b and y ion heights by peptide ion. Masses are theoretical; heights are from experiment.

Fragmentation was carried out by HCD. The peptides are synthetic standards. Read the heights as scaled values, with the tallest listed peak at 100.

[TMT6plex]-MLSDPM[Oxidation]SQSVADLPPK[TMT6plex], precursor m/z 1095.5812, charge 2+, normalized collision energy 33
361.21 12 b1
376.28 33 y1
473.33 14 y2
474.29 9 b2
561.33 8 b3
570.38 100 y3
676.35 79 b4
683.47 32 y4
773.41 1 b5
798.49 4 y5
869.53 7 y6
920.44 2 b6
968.60 2 y7
1007.47 2 b7
1135.53 2 b8
1222.56 1 b9
1321.63 1 b10
1507.70 4 b12
1514.81 1 y12
1620.78 2 b13

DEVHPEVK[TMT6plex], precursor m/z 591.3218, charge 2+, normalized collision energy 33
245.08 7 b2
344.15 2 b3
351.22 8 y4^2+
376.28 10 y1
419.75 28 y5^2+
469.29 6 y6^2+
475.34 8 y2
481.20 31 b4
533.81 3 y7^2+
604.39 6 y3
701.44 100 y4
806.37 2 b7
838.50 4 y5

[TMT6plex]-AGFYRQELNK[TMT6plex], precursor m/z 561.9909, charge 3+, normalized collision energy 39
120.08 9 F immonium
301.21 27 b1
302.21 4 y3^2+
358.23 24 b2
376.28 54 y1
412.73 49 b5^2+
476.76 9 b6^2+
490.32 86 y2
505.30 100 b3
508.81 5 y6^2+
590.34 6 y7^2+
597.83 6 b8^2+
603.40 64 y3
654.85 13 b9^2+
668.36 39 b4
692.38 24 y9^2+
732.45 31 y4
824.46 6 b5
860.50 17 y5
1081.56 3 b7
1308.69 3 b9

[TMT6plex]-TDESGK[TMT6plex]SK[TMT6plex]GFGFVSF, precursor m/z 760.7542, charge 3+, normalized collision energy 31
166.09 23 y1
253.12 46 y2
331.22 15 b1
446.24 100 b2
538.80 23 b6^2+
575.29 23 b3
582.32 8 b7^2+
789.46 8 b9^2+
809.97 8 y11^2+
853.49 23 y12^2+
891.50 15 b11^2+
918.01 46 y13^2+
965.04 31 b12^2+
975.52 15 y14^2+
1014.57 15 b13^2+

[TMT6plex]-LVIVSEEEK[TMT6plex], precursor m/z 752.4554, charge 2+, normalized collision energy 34
343.25 93 b1
376.28 38 y1
442.32 100 b2
505.32 25 y2
555.41 68 b3
634.36 21 y3
654.48 42 b4
741.51 14 b5
763.40 14 y4
850.44 49 y5
870.55 9 b6
949.50 36 y6
999.59 9 b7
1062.59 34 y7
1128.64 7 b8
1161.66 27 y8

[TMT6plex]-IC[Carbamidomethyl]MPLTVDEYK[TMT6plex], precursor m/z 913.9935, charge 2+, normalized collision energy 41
343.25 75 b1
376.28 36 y1
503.28 100 b2
539.34 25 y2
634.33 38 b3
668.38 26 y3
731.38 6 b4
783.41 15 y4
844.46 12 b5
882.48 7 y5
945.51 8 b6
983.52 8 y6
1044.58 3 b7
1096.61 2 y7
1159.61 7 b8
1193.66 11 y8
1288.65 3 b9

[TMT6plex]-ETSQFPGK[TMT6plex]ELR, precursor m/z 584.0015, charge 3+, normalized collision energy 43
175.12 85 y1
288.20 100 y2
359.21 48 b1
417.25 7 y3
460.26 31 b2
464.79 27 y6^2+
538.33 10 y7^2+
547.29 52 b3
602.36 3 y8^2+
645.87 9 y9^2+
667.38 9 b8^2+
675.35 77 b4
696.40 17 y10^2+
731.90 14 b9^2+
788.44 14 b10^2+
822.42 25 b5
831.52 6 y5
928.58 36 y6
976.49 3 b7
1075.65 8 y7
1203.70 3 y8
1290.74 4 y9
1391.78 2 y10

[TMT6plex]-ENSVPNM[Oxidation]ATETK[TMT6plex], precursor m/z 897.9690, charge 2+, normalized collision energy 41
359.21 27 b1
376.28 29 y1
473.26 32 b2
477.32 32 y2
560.29 100 b3
606.37 19 y3
659.36 51 b4
707.41 16 y4
756.41 2 b5
778.45 14 y5
870.45 7 b6
925.49 1 y6
1136.58 2 y8

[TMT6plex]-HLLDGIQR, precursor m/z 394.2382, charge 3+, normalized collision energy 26
175.12 7 y1
184.12 9 b1^2+
240.66 15 b2^2+
297.20 6 b3^2+
303.18 14 y2
351.20 1 y6^2+
354.72 20 b4^2+
367.23 92 b1
383.23 6 b5^2+
416.26 5 y3
473.28 55 y4
480.31 76 b2
588.31 100 y5
593.40 3 b3
701.39 22 y6
708.42 2 b4
765.45 6 b5
814.48 1 y7

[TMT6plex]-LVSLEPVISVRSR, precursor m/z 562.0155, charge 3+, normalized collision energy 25
175.12 7 y1
262.15 3 y2
302.68 3 y5^2+
343.25 8 b1
359.22 7 y6^2+
418.25 1 y3
442.32 4 b2
457.28 100 y8^2+
517.32 2 y4
521.80 2 y9^2+
529.35 6 b3
604.35 9 y5
621.86 6 y11^2+
642.44 9 b4
671.40 14 y12^2+
711.95 4 b11^2+
717.44 7 y6
755.46 6 b12^2+
771.48 55 b5
816.51 1 y7
913.56 4 y8
967.60 6 b7

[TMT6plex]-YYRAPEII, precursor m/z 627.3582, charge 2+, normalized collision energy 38
132.10 12 y1
245.19 11 y2
392.22 10 b4^2+
393.23 17 b1
440.75 4 b5^2+
471.28 7 y4
505.27 100 b6^2+
542.32 6 y5
556.30 9 b2
561.81 21 b7^2+
712.40 5 b3
861.48 10 y7
1009.53 14 b6
1122.61 3 b7

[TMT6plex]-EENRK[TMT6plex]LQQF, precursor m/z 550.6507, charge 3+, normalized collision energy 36
166.09 18 y1
294.14 11 y2
359.21 29 b1
379.70 11 b4^2+
488.26 66 b2
524.83 5 y6^2+
558.33 5 b5^2+
581.85 100 y7^2+
602.30 11 b3
614.87 16 b6^2+
646.37 32 y8^2+
678.90 16 b7^2+
758.40 11 b4
892.55 13 y5